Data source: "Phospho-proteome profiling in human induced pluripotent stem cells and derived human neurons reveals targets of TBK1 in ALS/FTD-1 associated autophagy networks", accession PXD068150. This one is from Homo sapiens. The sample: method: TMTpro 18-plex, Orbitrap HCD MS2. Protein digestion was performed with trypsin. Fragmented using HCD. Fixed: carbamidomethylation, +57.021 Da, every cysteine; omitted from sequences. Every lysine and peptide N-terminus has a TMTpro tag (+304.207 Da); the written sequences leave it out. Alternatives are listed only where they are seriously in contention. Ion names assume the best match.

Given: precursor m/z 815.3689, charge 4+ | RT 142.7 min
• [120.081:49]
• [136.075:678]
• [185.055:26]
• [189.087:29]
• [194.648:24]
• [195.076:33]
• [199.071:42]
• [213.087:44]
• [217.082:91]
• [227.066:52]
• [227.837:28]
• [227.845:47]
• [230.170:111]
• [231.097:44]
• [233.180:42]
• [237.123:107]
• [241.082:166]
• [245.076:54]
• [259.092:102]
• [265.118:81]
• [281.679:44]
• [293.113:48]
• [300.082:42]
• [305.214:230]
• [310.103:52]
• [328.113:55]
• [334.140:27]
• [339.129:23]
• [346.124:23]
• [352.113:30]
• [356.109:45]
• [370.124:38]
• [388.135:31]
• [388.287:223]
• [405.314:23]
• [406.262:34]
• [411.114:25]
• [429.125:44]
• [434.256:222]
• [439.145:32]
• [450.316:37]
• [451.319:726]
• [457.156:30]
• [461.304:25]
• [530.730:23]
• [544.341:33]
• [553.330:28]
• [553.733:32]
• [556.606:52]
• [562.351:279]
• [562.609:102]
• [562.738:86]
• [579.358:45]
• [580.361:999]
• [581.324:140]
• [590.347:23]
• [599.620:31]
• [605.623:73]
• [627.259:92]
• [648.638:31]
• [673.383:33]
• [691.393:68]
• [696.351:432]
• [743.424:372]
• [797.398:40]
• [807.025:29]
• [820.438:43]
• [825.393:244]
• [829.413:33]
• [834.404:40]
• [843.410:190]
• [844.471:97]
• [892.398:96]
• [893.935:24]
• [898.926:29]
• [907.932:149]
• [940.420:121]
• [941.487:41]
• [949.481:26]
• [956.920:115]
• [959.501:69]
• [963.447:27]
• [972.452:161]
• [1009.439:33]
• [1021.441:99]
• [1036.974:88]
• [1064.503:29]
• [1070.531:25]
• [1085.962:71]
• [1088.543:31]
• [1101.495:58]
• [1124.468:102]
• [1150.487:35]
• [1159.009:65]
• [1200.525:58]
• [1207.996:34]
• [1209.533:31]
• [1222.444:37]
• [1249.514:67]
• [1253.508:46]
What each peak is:
120.081 → imm(F)
136.075 → imm(Y)
189.087 → DT-CO internal
199.071 → DT-H2O internal
217.082 → DT internal
227.066 → DE-H2O internal
231.097 → EE-CO internal
237.123 → TY-CO internal
241.082 → EE-H2O internal
245.076 → DE internal
259.092 → EE internal
265.118 → TY internal
281.679 → y2-H2O++
293.113 → YE internal
305.214 → whole tag
328.113 → EDT-H2O internal
346.124 → EDT internal
370.124 → EEE-H2O internal
388.135 → EEE internal
406.262 → a1
434.256 → b1
451.319 → y1
553.330 → a2
562.351 → y2-H2O
580.361 → y2
581.324 → b2
673.383 → EKE-H2O internal
691.393 → EKE internal
696.351 → b3
743.424 → y3
797.398 → a4
820.438 → EKEE internal
825.393 → b4
843.410 → b9-H3PO4++
844.471 → y4
892.398 → b9++
907.932 → b10-H3PO4++
940.420 → b5
941.487 → y5-H2O
956.920 → b10++
959.501 → y5
972.452 → b11-H3PO4++
1009.439 → b6-H3PO4
1021.441 → b11++
1036.974 → b12-H3PO4++
1070.531 → y6-H2O
1085.962 → b12++
1088.543 → y6
1101.495 → b13-H3PO4++
1124.468 → b7-H3PO4
1150.487 → b13++
1159.009 → b14-H3PO4++
1207.996 → b14++
1209.533 → b15-H3PO4++
1222.444 → b7
1249.514 → b15-H2O++
1253.508 → b8-H3PO4
Top hit: EFDEDS(ph)DEKEEEEDTYEK
Confidence in the match: 99%
Modified residues: phosphorylation on S6
Calculated monoisotopic mass: 3257.4482 Da
Error: -0.5 ppm
Matched intensity: 79%
Bonds covered: 15 of 17
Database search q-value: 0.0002
Protein match: 17S U2 SnRNP complex component HTATSF1 (HTATSF1, O43719)
Protein's organism: Homo sapiens
Stretches of unproven order: S6-D7, E8-K9